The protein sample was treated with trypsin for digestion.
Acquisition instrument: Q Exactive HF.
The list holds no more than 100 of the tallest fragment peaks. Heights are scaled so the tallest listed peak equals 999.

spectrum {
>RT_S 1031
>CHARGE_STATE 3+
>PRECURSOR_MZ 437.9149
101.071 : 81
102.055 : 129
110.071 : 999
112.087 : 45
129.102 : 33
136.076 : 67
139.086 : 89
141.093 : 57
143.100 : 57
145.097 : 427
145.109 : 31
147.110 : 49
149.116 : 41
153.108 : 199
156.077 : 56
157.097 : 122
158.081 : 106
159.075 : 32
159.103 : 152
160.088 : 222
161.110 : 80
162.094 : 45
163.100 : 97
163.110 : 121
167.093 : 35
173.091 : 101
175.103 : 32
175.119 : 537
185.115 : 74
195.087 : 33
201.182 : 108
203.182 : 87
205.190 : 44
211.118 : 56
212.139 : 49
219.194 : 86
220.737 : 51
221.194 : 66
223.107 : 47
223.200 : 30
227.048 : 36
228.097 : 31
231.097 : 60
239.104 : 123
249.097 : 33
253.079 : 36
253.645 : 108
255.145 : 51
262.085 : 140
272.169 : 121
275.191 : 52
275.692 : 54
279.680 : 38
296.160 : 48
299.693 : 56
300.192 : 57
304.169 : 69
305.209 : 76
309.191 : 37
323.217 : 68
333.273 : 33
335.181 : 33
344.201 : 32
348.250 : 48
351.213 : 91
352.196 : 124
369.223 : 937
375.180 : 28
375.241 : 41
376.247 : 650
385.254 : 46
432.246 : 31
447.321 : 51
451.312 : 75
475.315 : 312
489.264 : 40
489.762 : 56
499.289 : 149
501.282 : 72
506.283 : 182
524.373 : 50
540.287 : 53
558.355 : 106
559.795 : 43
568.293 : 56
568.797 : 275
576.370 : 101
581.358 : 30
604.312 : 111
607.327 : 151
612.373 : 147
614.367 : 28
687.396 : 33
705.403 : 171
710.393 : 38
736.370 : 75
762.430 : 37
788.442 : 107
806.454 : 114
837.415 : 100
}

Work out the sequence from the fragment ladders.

The precursor, m/z 437.9149 with charge state 3+, has neutral mass 1310.723 Da.

y series (read from the C-terminus; start 19.018, water plus a proton):
y1 175.119: +156.101 = R
y2 272.169: +97.050 = P
y3 369.223: +97.054 = P
y4 506.283: +137.060 = H
y5 607.327: +101.044 = T
y6 736.370: +129.043 = E
y7 837.415: +101.045 = T
The whole peptide (MH+) lies 474.32 above the last y ion, matching a gap (could be A + V, or G + L/I, after taking off the terminal +304.21, in either order)

Reading from the N-terminal end, the b series starts at a proton (1.007):
b1 376.247: +375.240 = A with the terminal +304.21
b2 475.315: +99.068 = V
b3 576.370: +101.055 = T
b4 705.403: +129.033 = E
b5 806.454: +101.051 = T

Matched peptide: [iTRAQ8plex]-AVTETHPPR. Calculated mass: 1310.725 Da.

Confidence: 99%
Fragment ions: imm(E) = 102.055; imm(H) = 110.071; imm(R-NH3) = 112.087; y1 = 175.119; y3(2+) = 185.115; internal TE = 231.097; y4(2+) = 253.645; y2-NH3 = 255.145; y2 = 272.169; y5(2+) = 304.169; a1 = 348.250; y3-H2O = 351.213; y3-NH3 = 352.196; y3 = 369.223; b1 = 376.247; precursor-NH3(3+) = 432.246; a2 = 447.321; b2 = 475.315; y4-NH3 = 489.264; y4 = 506.283; b3-H2O = 558.355; b3 = 576.370; y5 = 607.327; b4-H2O = 687.396; b4 = 705.403; y6 = 736.370; b5-H2O = 788.442; b5 = 806.454; y7 = 837.415